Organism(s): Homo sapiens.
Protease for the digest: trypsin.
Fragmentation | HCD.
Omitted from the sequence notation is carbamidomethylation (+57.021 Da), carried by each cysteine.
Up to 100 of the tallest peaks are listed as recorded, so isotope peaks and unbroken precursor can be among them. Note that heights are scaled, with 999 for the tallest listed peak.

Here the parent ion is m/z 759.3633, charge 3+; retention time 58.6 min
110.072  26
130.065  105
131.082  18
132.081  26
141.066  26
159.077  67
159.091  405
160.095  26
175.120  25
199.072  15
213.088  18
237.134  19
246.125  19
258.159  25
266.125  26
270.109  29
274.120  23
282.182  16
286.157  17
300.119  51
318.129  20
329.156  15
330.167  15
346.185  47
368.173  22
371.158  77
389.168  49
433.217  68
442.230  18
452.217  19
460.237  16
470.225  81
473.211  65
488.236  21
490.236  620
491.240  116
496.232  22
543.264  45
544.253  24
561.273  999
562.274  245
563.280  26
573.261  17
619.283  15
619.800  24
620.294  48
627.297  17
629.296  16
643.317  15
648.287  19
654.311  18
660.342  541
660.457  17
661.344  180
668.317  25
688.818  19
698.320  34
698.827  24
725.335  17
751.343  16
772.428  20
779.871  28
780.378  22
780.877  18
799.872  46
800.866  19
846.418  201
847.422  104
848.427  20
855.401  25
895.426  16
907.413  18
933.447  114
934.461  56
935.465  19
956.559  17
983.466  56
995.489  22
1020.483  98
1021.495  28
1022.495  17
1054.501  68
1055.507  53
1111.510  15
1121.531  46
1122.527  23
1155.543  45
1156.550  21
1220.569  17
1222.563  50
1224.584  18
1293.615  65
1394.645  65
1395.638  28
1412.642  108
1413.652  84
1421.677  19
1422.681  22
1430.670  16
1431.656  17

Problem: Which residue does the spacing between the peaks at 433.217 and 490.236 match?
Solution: The peaks are 57.019 apart, matching glycine (G) with residue mass 57.021.

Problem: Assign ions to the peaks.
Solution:
  175.120 y(1) +R
  346.185 y(3) +GN
  433.217 y(4) +S
  490.236 y(5) +G
  561.273 y(6) +A
  660.342 y(7) +V
  846.418 y(8) +W
  933.447 y(9) +S
  1020.483 y(10) +S
  1121.531 y(11) +T
  1222.563 y(12) +T
  1293.615 y(13) +A
  1421.677 y(14) +Q
  779.871 y(15) 2+ +H
  159.077 b(2) +AS
  389.168 b(4) +ET
  488.236 b(5) +V
  619.283 b(6) +M
  855.401 b(8) +VH
  983.466 b(9) +Q
  1054.501 b(10) +A
  1155.543 b(11) +T
  1430.670 b(14) +TSS
  329.156 y(3)-NH3
  473.211 y(5)-NH3
  543.264 y(6)-H2O
  544.253 y(6)-NH3
  643.317 y(7)-NH3
  141.066 b(2)-H2O
  270.109 b(3)-H2O
  371.158 b(4)-H2O
  470.225 b(5)-H2O
  619.800 b(12)-H2O 2+
  620.294 b(12)-NH3 2+
  1412.642 b(14)-H2O
  799.872 b(15)-H2O 2+
  131.082 a(2)
  460.237 a(5)
  237.134 int. VH
  246.125 int. SW-CO
  258.159 int. WV-CO
  266.125 int. HQ
  274.120 int. SW
  286.157 int. WV
  300.119 int. SET-H2O
  318.129 int. SET
  330.167 int. ETV
  368.173 int. MVH
  496.232 int. MVHQ
  110.072 H immonium
  159.091 W immonium
  160.095 W immonium M+1
  491.240 y(5) M+1
  562.274 y(6) M+1
  563.280 y(6) M+2
  661.344 y(7) M+1
  780.378 y(15) 2+ M+1
  780.877 y(15) 2+ M+2
  847.422 y(8) M+1
  848.427 y(8) M+2
  1021.495 y(10) M+1
  1022.495 y(10) M+2
  1055.507 b(10) M+1
  1122.527 y(11) M+1
  1156.550 b(11) M+1
  1413.652 b(14)-H2O M+1
  1422.681 y(14) M+1

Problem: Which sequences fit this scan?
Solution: ASETVMVHQATTSSWVAGSGNR
Assignment confidence: 99%
Other possibilities: -

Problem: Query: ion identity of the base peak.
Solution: m/z 561.273: y(6), the last 6 residues (AGSGNR), charge 1+.

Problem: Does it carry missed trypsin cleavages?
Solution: It has none.

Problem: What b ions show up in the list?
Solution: b2, b4, b5, b6, b8, b9, b10, b11 and b14.